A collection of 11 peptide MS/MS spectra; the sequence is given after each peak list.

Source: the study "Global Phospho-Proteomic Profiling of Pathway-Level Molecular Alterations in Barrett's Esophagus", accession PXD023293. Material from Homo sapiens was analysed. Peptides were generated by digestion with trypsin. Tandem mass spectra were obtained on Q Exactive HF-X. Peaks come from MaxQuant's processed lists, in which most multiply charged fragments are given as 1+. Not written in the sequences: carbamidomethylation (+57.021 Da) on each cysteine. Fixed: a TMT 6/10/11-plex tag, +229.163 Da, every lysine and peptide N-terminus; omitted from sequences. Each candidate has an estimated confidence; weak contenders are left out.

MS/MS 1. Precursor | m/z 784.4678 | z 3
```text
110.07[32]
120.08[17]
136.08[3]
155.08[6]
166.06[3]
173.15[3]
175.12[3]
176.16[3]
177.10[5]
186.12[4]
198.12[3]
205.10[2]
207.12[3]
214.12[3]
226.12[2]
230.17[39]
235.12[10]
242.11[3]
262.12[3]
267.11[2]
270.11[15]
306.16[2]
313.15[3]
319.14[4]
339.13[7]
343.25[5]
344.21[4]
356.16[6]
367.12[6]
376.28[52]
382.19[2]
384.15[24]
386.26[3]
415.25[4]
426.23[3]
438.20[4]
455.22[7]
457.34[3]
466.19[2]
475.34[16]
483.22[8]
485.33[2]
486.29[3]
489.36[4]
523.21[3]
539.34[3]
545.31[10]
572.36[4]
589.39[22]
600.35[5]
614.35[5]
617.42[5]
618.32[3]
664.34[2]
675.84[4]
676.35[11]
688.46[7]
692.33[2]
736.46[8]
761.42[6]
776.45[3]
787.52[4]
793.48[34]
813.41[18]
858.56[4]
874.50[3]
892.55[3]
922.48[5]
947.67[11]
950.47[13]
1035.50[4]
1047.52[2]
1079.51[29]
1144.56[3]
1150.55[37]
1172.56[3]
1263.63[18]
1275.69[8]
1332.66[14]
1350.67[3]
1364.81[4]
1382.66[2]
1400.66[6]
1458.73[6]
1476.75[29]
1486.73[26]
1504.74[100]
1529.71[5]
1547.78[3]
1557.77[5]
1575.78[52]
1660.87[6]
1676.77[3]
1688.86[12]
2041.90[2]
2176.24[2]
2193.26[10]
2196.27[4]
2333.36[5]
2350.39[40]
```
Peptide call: NAAQFLLSTNDKTIK, 90%
Share of listed intensity explained: 16%
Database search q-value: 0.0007
Measured neutral mass: 2350.382 Da
Order not shown by the fragments: S8-D11, K12-T13
Ion assignments: y1 at 376.28, y2 at 489.36, y4 at 947.67, y8 at 1364.81, b1 at 344.21, b2 at 415.25, b3 at 486.29, b4 at 614.35, b5 at 761.42, b6 at 874.50, imm F at 120.08, tag ion at 230.17

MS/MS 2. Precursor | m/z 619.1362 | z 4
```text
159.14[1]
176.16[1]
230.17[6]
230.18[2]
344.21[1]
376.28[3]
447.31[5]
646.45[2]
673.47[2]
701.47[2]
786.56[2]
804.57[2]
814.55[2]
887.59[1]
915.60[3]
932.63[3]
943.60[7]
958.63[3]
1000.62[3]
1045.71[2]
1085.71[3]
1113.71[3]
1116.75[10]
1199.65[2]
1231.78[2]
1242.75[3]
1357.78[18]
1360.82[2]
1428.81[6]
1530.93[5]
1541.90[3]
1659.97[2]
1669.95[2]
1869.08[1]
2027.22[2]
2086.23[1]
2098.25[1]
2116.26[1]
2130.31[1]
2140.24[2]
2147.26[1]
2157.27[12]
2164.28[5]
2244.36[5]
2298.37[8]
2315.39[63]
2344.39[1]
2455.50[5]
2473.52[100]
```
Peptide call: NKLEGLEDALQKAK, 99%
Share of listed intensity explained: 64%
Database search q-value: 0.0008
Measured neutral mass: 2472.516 Da
Order not shown by the fragments: none
Ion assignments: y1 at 376.28, y2 at 447.31, y3 at 804.57, y4 at 932.63, y5 at 1045.71, y6 at 1116.75, y7 at 1231.78, y8 at 1360.82, y10 at 1530.93, y11 at 1659.97, y13 at 2130.31, b1 at 344.21, b2 at 701.47, b3 at 814.55, b4 at 943.60, b5 at 1000.62, b6 at 1113.71, b7 at 1242.75, b8 at 1357.78, b9 at 1428.81, b10 at 1541.90, b11 at 1669.95, b12 at 2027.22, b13 at 2098.25, y4-NH3 at 915.60, a2 at 673.47, a3 at 786.56, a6 at 1085.71, precursor at 2473.52, tag ion at 230.17

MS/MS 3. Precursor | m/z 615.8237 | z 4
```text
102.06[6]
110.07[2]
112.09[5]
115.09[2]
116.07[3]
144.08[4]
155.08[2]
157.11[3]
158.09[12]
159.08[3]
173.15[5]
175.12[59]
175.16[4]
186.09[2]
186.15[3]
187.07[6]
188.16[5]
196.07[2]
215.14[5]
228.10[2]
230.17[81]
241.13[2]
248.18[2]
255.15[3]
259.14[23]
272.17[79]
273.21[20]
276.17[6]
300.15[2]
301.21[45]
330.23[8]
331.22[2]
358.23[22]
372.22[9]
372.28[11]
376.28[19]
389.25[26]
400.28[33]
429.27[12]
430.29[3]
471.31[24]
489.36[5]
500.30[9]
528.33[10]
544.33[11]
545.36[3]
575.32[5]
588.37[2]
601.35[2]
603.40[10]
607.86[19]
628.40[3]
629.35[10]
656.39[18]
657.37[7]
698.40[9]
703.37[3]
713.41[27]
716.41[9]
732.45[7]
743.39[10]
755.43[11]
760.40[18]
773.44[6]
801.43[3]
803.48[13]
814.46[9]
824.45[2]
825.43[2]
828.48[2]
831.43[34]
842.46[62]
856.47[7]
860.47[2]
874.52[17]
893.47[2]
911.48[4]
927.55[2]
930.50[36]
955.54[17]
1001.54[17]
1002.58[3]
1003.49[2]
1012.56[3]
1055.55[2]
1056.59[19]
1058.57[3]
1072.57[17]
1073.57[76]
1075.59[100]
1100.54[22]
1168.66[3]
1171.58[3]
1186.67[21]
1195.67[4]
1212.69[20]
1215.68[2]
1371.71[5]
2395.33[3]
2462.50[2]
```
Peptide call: TVNATGSSAAPGSSDKPSDPR, 90%
Share of listed intensity explained: 28%
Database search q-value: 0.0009
Measured neutral mass: 2459.266 Da
Order not shown by the fragments: A4-T5, S8-A10, P11-D19
Ion assignments: y1 at 175.12, y2 at 272.17, y11 at 1371.71, b1 at 331.22, b2 at 430.29, b3 at 544.33, b5 at 716.41, b6 at 773.44, b7 at 860.47, y1-H2O at 157.11, y1-NH3 at 158.09, y2-NH3 at 255.15, b5-H2O at 698.40, b6-H2O at 755.43, b7-H2O at 842.46, SDKP internal at 657.37, PGSSDK internal at 801.43, imm R-NH3 at 112.09, tag ion at 230.17

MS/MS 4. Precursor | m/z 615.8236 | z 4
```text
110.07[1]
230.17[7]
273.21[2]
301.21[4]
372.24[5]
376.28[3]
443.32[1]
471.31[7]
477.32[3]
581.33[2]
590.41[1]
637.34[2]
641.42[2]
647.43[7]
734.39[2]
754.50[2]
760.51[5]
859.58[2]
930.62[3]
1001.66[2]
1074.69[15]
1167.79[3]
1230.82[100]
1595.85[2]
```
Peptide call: FGFVDAQKEDMPPEHVR, 90%
Share of listed intensity explained: 8%
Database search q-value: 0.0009
Measured neutral mass: 2459.265 Da
Order not shown by the fragments: F1-F3, V4-D10, P13-R17
Ion assignments: y5 at 637.34, y6 at 734.39, b3 at 581.33, b10 at 1595.85, imm H at 110.07, tag ion at 230.17

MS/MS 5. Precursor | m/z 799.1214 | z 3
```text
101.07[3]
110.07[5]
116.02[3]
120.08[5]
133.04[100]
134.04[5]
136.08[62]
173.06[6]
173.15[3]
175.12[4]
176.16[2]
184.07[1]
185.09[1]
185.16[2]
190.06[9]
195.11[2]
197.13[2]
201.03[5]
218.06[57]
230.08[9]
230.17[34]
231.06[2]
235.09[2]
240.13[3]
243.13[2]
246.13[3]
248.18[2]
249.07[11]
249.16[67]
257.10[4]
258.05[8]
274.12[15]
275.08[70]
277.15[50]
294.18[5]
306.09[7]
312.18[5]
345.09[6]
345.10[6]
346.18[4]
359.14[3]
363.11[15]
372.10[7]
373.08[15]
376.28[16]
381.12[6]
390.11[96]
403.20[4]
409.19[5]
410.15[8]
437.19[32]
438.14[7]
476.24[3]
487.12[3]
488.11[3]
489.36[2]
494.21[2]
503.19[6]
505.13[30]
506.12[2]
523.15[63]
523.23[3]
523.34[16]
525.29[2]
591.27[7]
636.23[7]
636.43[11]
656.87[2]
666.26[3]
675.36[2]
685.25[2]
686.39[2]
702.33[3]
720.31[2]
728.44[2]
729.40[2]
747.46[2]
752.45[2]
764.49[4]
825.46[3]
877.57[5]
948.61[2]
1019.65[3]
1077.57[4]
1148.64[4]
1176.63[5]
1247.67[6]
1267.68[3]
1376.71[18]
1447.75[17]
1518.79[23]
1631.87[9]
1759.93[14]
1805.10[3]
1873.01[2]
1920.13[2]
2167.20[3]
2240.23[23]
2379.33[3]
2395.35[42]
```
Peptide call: MDDEKVAEAALQIFK, 99%
Share of listed intensity explained: 22%
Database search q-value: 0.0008
Measured neutral mass: 2394.342 Da
Order not shown by the fragments: M1-D2
Ion assignments: y1 at 376.28, y2 at 523.34, y3 at 636.43, y4 at 764.49, y5 at 877.57, y6 at 948.61, y7 at 1019.65, y12 at 1805.10, y13 at 1920.13, b2 at 476.24, b3 at 591.27, b4 at 720.31, b5 at 1077.57, b6 at 1176.63, b7 at 1247.67, b8 at 1376.71, b9 at 1447.75, b10 at 1518.79, b11 at 1631.87, b12 at 1759.93, b13 at 1873.01, y4-NH3 at 747.46, a6 at 1148.64, precursor at 2395.35, imm Q at 101.07, imm F at 120.08, tag ion at 230.17

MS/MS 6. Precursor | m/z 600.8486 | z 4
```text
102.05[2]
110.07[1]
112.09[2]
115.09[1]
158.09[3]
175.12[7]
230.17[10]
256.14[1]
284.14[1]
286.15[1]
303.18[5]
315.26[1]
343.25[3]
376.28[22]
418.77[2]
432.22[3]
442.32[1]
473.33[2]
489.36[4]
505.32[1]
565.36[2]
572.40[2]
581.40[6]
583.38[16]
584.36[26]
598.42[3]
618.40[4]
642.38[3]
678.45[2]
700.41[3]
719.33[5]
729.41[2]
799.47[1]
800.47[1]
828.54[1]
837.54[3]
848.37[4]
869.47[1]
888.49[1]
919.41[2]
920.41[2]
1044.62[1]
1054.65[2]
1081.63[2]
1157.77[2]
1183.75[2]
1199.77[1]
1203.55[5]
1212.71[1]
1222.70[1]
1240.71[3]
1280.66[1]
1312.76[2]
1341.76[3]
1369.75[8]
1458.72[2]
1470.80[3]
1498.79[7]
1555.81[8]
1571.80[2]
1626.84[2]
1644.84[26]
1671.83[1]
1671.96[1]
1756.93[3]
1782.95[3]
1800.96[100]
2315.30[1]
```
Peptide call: LGAGGGSPEKSPSAQELK, 90%
Share of listed intensity explained: 17%
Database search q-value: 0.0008
Measured neutral mass: 2399.365 Da
Order not shown by the fragments: G2-G6, P8-K10, P12-Q15
Ion assignments: y1 at 376.28, y2 at 489.36, y3 at 618.40, y11 at 1671.96, b1 at 343.25, b6 at 642.38, b7 at 729.41, b10 at 1312.76, b11 2+ at 700.41, y5-NH3 at 800.47, a1 at 315.26, imm E at 102.05, tag ion at 230.17

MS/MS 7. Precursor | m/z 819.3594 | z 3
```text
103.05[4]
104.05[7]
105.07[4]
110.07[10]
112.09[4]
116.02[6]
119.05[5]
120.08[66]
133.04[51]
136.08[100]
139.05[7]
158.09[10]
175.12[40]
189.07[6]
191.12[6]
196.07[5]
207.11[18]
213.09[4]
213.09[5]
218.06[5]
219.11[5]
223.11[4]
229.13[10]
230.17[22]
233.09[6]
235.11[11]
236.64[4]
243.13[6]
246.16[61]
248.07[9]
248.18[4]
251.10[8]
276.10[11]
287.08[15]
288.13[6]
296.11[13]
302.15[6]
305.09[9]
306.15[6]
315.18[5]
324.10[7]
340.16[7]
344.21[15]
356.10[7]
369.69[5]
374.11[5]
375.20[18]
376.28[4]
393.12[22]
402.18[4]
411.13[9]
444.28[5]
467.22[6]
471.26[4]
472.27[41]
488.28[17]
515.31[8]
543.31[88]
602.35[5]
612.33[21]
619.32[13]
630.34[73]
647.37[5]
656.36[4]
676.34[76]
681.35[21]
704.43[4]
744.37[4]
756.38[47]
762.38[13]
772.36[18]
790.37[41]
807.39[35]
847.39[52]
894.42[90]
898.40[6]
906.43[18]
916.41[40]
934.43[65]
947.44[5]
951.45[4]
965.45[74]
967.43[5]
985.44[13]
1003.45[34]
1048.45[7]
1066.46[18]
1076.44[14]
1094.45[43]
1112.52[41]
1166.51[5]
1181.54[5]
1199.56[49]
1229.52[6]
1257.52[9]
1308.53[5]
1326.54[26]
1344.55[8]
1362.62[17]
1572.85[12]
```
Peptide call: NQASCGSCYSFASMGMLEAR, 99%
Share of listed intensity explained: 86%
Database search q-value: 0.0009
Measured neutral mass: 2455.056 Da
Order not shown by the fragments: none
Ion assignments: y1 at 175.12, y2 at 246.16, y3 at 375.20, y4 at 488.28, y5 at 619.32, y6 at 676.34, y7 at 807.39, y8 at 894.42, y9 at 965.45, y10 at 1112.52, y11 at 1199.56, y12 at 1362.62, b1 at 344.21, b2 at 472.27, b3 at 543.31, b4 at 630.34, b5 at 790.37, b6 at 847.39, b7 at 934.43, b8 at 1094.45, b9 at 1257.52, b10 at 1344.55, y1-NH3 at 158.09, y2-NH3 at 229.13, y4-NH3 at 471.26, y9-H2O at 947.44, y11-H2O at 1181.54, b4-H2O at 612.33, b5-H2O at 772.36, b7-H2O at 916.41, b8-H2O at 1076.44, b10-H2O at 1326.54, a2 at 444.28, a3 at 515.31, a4 at 602.35, a5 at 762.38, a7 at 906.43, a8 at 1066.46, a9 at 1229.52, MG internal at 189.07, FA-CO internal at 191.12, SF-CO internal at 207.11, CG internal at 218.06, FA internal at 219.11, YS-CO internal at 223.11, YS-H2O internal at 233.09, SF internal at 235.11, LE internal at 243.13, SC internal at 248.07, YS internal at 251.10, SMG internal at 276.10, SCG-H2O internal at 287.08, SFA-H2O internal at 288.13, CY-CO internal at 296.11, GML internal at 302.15, SCG internal at 305.09, SFA internal at 306.15, CY internal at 324.10, SCY-H2O internal at 393.12, SCY internal at 411.13, imm M at 104.05, imm R-NH3 at 112.09, imm F at 120.08, imm C(cam) at 133.04, imm Y at 136.08, tag ion at 230.17

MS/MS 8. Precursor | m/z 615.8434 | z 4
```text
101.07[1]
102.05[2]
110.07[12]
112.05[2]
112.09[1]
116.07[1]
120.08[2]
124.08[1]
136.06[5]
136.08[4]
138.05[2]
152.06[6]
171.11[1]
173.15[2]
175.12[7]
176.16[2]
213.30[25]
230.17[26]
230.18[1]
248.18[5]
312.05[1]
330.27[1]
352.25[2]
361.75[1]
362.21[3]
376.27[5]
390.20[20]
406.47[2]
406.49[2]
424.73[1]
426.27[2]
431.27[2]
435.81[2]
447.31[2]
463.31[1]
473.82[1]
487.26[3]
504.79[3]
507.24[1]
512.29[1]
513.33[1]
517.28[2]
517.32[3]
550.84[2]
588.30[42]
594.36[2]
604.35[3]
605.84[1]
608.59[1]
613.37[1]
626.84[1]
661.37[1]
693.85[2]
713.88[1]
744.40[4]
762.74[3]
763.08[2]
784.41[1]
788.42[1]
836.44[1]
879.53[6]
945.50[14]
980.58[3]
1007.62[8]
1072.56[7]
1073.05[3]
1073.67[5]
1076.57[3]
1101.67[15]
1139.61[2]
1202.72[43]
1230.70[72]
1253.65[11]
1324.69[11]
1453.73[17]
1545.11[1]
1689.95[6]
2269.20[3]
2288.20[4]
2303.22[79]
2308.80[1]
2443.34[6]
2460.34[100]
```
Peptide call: KYEEMNAEISQFKR, 90%
Share of listed intensity explained: 32%
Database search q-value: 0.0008
Measured neutral mass: 2459.344 Da
Order not shown by the fragments: K1-E3, I9-K13
Ion assignments: y1 at 175.12, y6 at 1007.62, y8 2+ at 604.35, y9 2+ at 661.37, b3 at 879.53, b4 2+ at 504.79, b5 at 1139.61, b6 at 1253.65, b7 at 1324.69, b8 at 1453.73, b13-NH3 at 2269.20, precursor at 2460.34, imm Q at 101.07, imm E at 102.05, imm R-NH3 at 112.09, imm F at 120.08, imm Y at 136.08, tag ion at 230.17

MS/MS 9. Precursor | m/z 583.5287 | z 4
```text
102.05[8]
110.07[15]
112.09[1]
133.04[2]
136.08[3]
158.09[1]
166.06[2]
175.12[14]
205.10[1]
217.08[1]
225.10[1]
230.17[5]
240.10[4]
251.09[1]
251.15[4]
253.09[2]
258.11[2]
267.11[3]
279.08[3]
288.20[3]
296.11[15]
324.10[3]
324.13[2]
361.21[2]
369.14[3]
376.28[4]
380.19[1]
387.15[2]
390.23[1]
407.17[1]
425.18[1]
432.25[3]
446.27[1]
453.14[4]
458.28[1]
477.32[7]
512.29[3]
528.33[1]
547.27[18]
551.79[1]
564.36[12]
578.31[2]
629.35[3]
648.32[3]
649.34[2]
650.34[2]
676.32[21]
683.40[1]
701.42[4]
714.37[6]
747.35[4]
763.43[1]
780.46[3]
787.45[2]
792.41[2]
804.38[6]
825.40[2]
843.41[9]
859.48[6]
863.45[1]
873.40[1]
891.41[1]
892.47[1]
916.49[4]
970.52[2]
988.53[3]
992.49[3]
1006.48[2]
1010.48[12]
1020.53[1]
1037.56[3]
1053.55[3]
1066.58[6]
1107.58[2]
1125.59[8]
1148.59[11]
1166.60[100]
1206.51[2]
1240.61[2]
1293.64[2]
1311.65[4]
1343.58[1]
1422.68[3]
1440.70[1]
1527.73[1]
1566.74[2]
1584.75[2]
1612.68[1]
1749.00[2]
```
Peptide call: MADEAGSEADHEGTHSTK, 99%
Share of listed intensity explained: 40%
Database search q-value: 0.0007
Measured neutral mass: 2330.086 Da
Order not shown by the fragments: G13-T14
Ion assignments: y1 at 376.28, y2 at 477.32, y3 at 564.36, y4 at 701.42, y6 at 859.48, y7 at 988.53, y8 at 1125.59, y9 at 1240.61, y10 at 1311.65, y11 at 1440.70, y12 at 1527.73, y13 at 1584.75, b1 at 361.21, b2 at 432.25, b3 at 547.27, b4 at 676.32, b5 at 747.35, b6 at 804.38, b7 at 891.41, b10 at 1206.51, b11 at 1343.58, y4-H2O at 683.40, y7-H2O at 970.52, y8-H2O at 1107.58, y10-H2O at 1293.64, y11-H2O at 1422.68, y13-H2O at 1566.74, b7-H2O at 873.40, b14-H2O at 1612.68, a4 at 648.32, EAG-H2O internal at 240.10, EAG internal at 258.11, ADH internal at 324.13, ADEA internal at 387.15, HEGT internal at 425.18, imm E at 102.05, imm H at 110.07, tag ion at 230.17

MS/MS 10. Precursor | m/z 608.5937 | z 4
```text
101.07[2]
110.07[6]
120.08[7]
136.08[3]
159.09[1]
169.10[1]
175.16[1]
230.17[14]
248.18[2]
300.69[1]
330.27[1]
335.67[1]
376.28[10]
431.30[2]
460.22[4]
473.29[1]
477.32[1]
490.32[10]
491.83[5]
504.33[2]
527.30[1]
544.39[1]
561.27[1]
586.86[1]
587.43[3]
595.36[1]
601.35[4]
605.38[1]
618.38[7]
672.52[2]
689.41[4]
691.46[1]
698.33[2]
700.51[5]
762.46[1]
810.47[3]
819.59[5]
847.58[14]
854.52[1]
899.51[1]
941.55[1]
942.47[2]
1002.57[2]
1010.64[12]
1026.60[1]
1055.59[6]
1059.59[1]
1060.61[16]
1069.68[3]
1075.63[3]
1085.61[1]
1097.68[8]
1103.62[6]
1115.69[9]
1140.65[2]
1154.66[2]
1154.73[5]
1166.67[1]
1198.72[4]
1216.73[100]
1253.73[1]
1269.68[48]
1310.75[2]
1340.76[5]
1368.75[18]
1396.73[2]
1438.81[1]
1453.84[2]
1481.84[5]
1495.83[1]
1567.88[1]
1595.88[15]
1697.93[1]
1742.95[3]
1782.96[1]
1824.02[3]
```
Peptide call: DDTHKVDVINFAQNK, 99%
Share of listed intensity explained: 41%
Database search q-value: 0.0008
Measured neutral mass: 2430.346 Da
Order not shown by the fragments: D1-D2
Ion assignments: y1 at 376.28, y2 at 490.32, y3 at 618.38, y4 at 689.41, b2 at 460.22, b3 at 561.27, b4 at 698.33, b5 at 1055.59, b6 at 1154.66, b7 at 1269.68, b8 at 1368.75, b9 at 1481.84, b10 at 1595.88, b11 at 1742.95, y2-NH3 at 473.29, y3-NH3 at 601.35, a8 at 1340.76, a9 at 1453.84, a10 at 1567.88, imm Q at 101.07, imm H at 110.07, imm F at 120.08, tag ion at 230.17

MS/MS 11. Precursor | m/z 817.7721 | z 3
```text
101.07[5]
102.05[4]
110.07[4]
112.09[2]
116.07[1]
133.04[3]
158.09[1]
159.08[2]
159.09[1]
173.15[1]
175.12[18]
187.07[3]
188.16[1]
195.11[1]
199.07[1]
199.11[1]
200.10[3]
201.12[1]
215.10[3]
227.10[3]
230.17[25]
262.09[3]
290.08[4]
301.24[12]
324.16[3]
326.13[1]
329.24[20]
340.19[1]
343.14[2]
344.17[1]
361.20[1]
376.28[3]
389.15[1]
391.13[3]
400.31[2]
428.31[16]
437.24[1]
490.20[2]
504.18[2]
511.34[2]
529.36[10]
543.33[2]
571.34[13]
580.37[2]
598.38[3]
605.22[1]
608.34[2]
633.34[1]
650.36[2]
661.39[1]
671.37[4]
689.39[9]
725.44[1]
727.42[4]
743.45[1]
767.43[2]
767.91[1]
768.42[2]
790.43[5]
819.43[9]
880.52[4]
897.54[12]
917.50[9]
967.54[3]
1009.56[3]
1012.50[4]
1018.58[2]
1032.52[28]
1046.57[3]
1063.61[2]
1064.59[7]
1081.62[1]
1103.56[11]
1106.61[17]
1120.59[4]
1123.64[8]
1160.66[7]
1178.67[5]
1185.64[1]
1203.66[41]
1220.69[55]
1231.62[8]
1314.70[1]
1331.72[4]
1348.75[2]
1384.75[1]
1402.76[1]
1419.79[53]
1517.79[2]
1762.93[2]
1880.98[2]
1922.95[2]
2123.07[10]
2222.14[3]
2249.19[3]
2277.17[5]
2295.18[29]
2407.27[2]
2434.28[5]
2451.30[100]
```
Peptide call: VVTCEVDAQPPELGRPLWR, 99%
Share of listed intensity explained: 81%
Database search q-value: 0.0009
Measured neutral mass: 2450.294 Da
Order not shown by the fragments: E5-V6, P11-E12, L13-R15, P16-L17
Ion assignments: y1 at 175.12, y2 at 361.20, y4 at 571.34, y7 at 897.54, y9 at 1123.64, y10 at 1220.69, y11 at 1348.75, y12 at 1419.79, y13 2+ at 767.91, y15 at 1762.93, y16 at 1922.95, y17 2+ at 1012.50, y18 at 2123.07, b1 at 329.24, b2 at 428.31, b3 at 529.36, b4 at 689.39, b6 at 917.50, b7 at 1032.52, b8 at 1103.56, b9 at 1231.62, b15 at 1880.98, y1-NH3 at 158.09, y2-NH3 at 344.17, y6-NH3 at 767.43, y7-NH3 at 880.52, y8-NH3 at 1009.56, y9-NH3 at 1106.61, y10-NH3 at 1203.66, y11-NH3 at 1331.72, y12-NH3 at 1402.76, y13-NH3 at 1517.79, b3-H2O at 511.34, b4-H2O at 671.37, a1 at 301.24, a2 at 400.31, a4 at 661.39, precursor at 2451.30, DA-CO internal at 159.08, DA internal at 187.07, PP internal at 195.11, PE-CO internal at 199.11, AQ internal at 200.10, VT internal at 201.12, VD internal at 215.10, PE internal at 227.10, TC internal at 262.09, CE internal at 290.08, PPE internal at 324.16, PEL internal at 340.19, CEV internal at 389.15, TCE internal at 391.13, PPEL internal at 437.24, VTCE internal at 490.20, CEVD internal at 504.18, PPELGR internal at 650.36, imm Q at 101.07, imm E at 102.05, imm R-NH3 at 112.09, imm C(cam) at 133.04, imm W at 159.09, tag ion at 230.17